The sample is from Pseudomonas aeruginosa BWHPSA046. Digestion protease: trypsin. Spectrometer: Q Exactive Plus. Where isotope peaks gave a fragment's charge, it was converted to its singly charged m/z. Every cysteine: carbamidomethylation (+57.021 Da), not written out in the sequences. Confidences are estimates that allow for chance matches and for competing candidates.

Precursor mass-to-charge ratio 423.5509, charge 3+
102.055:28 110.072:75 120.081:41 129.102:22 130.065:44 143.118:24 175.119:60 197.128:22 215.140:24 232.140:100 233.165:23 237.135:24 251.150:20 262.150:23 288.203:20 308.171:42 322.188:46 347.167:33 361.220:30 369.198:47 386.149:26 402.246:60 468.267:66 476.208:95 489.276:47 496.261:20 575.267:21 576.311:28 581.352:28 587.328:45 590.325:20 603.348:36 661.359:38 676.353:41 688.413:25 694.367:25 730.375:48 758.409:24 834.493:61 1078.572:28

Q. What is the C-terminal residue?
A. That is arginine (R).

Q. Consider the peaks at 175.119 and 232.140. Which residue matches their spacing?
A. The difference is 57.021, which corresponds to glycine (G), residue mass 57.021.

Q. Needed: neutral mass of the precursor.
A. The neutral mass is 1267.631 Da, from (m/z − 1.00728) × 3.

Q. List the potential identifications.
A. VAHVWTVEDGR [very strong, 99%]

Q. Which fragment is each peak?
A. 232.140: y2, 476.208: y4, 110.072: imm. H, 175.119: y1, 308.171: b3, 676.353: b6-H2O, 347.167: y3, 102.055: imm. E, 694.367: b6, 143.118: a2